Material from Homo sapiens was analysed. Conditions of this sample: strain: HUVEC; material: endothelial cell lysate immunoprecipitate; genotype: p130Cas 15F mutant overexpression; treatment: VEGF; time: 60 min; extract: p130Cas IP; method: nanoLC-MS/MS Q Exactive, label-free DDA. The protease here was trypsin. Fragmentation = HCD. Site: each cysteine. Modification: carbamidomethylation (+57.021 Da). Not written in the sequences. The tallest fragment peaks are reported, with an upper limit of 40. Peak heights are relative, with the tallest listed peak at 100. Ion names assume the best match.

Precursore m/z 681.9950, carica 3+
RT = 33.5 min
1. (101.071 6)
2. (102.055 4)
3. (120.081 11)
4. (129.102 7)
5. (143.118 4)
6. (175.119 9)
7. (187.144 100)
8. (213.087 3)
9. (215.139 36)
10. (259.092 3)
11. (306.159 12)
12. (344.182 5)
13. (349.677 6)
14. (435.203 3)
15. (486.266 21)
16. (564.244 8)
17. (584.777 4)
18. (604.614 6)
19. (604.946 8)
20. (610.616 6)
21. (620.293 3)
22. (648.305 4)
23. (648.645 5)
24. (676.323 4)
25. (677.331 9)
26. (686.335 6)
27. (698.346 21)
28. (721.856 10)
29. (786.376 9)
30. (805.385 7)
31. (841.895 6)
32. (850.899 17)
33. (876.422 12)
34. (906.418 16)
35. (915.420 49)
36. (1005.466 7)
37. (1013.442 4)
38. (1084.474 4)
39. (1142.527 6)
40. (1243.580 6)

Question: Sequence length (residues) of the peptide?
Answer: 17 residues.

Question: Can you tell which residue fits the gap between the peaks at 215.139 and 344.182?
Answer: With a residue mass of 129.043, glutamate (E) matches the gap of 129.043.

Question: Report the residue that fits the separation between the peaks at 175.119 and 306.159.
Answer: gap=131.040; residue=methionine (M); residue mass=131.040

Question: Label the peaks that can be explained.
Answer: 101.071 = imm(Q), 102.055 = imm(E), 175.119 = y1, 187.144 = a2, 215.139 = b2, 259.092 = int EE, 306.159 = y2, 344.182 = b3, 435.203 = y3, 564.244 = y4, 584.777 = b10²⁺, 610.616 = y15³⁺, 620.293 = b11²⁺, 648.305 = y16³⁺, 648.645 = y16³⁺+i, 676.323 = precursor-NH3³⁺, 677.331 = y5, 686.335 = y11²⁺, 721.856 = y12²⁺, 786.376 = y13²⁺, 805.385 = y6, 841.895 = y14-H2O²⁺, 850.899 = y14²⁺, 876.422 = y7, 906.418 = y15-H2O²⁺, 915.420 = y15²⁺, 1005.466 = y8, 1142.527 = y9, 1243.580 = y10

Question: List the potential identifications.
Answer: TLEEEAKTHEAQIQ[+0.9840]EMR [99%]